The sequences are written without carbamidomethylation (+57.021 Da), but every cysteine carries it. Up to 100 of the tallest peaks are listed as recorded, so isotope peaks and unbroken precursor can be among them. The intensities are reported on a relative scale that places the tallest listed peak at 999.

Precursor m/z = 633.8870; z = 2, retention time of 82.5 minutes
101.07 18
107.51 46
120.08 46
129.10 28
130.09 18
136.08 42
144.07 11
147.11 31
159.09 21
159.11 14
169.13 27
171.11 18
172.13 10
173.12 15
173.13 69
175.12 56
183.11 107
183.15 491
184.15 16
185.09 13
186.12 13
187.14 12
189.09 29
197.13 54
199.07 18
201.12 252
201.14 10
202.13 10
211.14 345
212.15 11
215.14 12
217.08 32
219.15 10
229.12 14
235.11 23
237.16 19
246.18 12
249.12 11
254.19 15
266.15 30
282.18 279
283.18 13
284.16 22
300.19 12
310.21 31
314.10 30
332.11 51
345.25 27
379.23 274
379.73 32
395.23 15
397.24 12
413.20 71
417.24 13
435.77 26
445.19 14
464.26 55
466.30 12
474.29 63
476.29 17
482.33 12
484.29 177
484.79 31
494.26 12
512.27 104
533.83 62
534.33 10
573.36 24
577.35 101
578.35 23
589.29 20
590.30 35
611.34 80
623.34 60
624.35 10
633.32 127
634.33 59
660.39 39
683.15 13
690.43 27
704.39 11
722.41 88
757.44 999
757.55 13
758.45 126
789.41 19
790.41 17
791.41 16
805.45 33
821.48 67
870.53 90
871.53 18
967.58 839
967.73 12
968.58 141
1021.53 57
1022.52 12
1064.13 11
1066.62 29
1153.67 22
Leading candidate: LSVPLPSVEVVK - secure, 99%
Formula: C59H103N13O17; Calculated monoisotopic mass: 1265.7595 Da; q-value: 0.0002; Source protein: Nuclear cap-binding protein subunit 1 (AXG93_620s1100, A0A176VS48); Residues: 754-765; Taxon: Marchantia polymorpha; Residues whose order the peaks leave open: none
Peak annotations:
129.10	y1-H2O
130.09	y1-NH3
147.11	y1
169.13	internal VP-CO
173.13	a2
183.11	b2-H2O
183.15	internal PL-CO
184.15	internal PL-CO 13C
185.09	internal PS
197.13	internal VP
201.12	b2
202.13	b2 13C
211.14	internal PL
212.15	internal PL 13C
229.12	internal VE
246.18	y2
266.15	internal SVP-H2O
282.18	b3-H2O
283.18	b3-H2O 13C
284.16	internal SVP
300.19	b3
310.21	internal VPL
345.25	y3
379.23	y7++
379.73	y7++ 13C
397.24	b4
413.20	internal PSVE
435.77	y8++
474.29	y4
484.29	y9++
484.79	y9++ 13C
512.27	internal PSVEV
533.83	y10++
573.36	y5
577.35	y11++
611.34	internal PSVEVV
623.34	internal PLPSVE
660.39	y6
757.44	y7
758.45	y7 13C
870.53	y8
871.53	y8 13C
967.58	y9
968.58	y9 13C
1153.67	y11

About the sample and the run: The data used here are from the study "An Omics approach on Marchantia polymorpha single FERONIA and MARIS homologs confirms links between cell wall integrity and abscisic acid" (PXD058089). The biological source of the sample is Marchantia polymorpha. Conditions of this sample: run type: fraction series; material: thallus with rhizoids; pooled conditions: Tak-1, Tak-2, Mpfer-1, Mpmri-1; extract: strong cation exchange fractionation; fraction: SCX fraction 5. Protein cleavage by trypsin. Tandem mass spectra were obtained on Q Exactive Plus by means of HCD fragmentation.